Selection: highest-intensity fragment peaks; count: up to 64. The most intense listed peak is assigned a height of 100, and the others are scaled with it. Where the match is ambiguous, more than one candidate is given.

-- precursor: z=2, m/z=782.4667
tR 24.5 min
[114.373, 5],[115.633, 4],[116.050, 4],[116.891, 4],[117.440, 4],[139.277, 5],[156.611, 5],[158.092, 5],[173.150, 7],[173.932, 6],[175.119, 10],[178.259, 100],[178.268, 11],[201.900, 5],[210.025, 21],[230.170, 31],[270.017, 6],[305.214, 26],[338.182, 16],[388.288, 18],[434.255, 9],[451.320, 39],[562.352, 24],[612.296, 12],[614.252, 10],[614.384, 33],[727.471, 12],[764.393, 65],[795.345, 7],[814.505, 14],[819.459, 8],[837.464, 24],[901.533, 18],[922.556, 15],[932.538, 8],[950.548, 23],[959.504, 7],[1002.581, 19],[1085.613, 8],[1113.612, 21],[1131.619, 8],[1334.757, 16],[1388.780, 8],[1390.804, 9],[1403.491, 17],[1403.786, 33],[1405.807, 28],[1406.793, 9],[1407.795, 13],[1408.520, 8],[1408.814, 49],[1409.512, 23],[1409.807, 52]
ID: (tmtpro)-KETSSLYK(tmtpro), 60%; else K(tmtpro)ETSSLYK(tmtpro), 35%
The fragments leave the site open.
Interpreted peaks under the best match:
  305.214 intact tag
  451.320 y1
  562.352 b2
  614.384 y2
  727.471 y3
  814.505 y4
  819.459 b5-H2O
  837.464 b5
  901.533 y5
  922.556 a6
  932.538 b6-H2O
  950.548 b6
  1002.581 y6
  1085.613 a7
  1113.612 b7
  1131.619 y7

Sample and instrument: The analysed material came from Mus musculus. The sample: material: heart. Digestion protease: trypsin. Instrument: Orbitrap Fusion Lumos (fragmentation by HCD).